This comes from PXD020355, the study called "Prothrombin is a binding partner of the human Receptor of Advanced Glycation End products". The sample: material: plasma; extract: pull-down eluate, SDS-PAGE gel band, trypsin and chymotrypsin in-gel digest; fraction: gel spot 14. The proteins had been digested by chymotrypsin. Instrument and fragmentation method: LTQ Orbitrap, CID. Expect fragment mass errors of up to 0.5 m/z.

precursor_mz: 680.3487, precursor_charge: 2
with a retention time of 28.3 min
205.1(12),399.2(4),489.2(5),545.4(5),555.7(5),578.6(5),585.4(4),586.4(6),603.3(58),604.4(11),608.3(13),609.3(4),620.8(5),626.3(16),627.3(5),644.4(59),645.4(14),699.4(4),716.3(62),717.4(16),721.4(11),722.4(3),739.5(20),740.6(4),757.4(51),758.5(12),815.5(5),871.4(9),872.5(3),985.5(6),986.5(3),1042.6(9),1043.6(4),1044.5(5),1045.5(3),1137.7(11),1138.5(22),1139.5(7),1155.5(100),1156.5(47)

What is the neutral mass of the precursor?
From (m/z − 1.00728) × 2 we get 1358.683 Da.

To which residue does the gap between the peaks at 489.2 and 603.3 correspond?
Spacing 114.1 -> asparagine (N), residue mass 114.0.

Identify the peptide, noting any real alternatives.
ITTGGDVINNGLW
Confidence: near certain, 99%

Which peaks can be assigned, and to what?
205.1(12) y1,399.2(4) ?,489.2(5) y4,545.4(5) b6,555.7(5) ?,578.6(5) ?,585.4(4) y5-18,586.4(6) y5-17,603.3(58) y5,604.4(11) y5+i,608.3(13) ?,609.3(4) ?,620.8(5) ?,626.3(16) b7-18,627.3(5) b7-18+i,644.4(59) b7,645.4(14) b7+i,699.4(4) y6-17,716.3(62) y6,717.4(16) y6+i,721.4(11) ?,722.4(3) ?,739.5(20) b8-18,740.6(4) b8-18+i,757.4(51) b8,758.5(12) b8+i,815.5(5) y7,871.4(9) b9,872.5(3) b9+i,985.5(6) b10,986.5(3) b10+i,1042.6(9) b11,1043.6(4) b11+i,1044.5(5) y10,1045.5(3) y10+i,1137.7(11) b12-18,1138.5(22) b12-17,1139.5(7) b12-17+i,1155.5(100) b12,1156.5(47) b12+i

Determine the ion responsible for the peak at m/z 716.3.
At m/z 716.3 the ion is y6, which denotes the last 6 residues (INNGLW), charge 1+.

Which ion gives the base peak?
It is b12 at m/z 1155.5: the first 12 residues (ITTGGDVINNGL), charge 1+.

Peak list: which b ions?
b6, b7, b8, b9, b10, b11 and b12.

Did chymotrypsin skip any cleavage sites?
Yes, 1: after L12.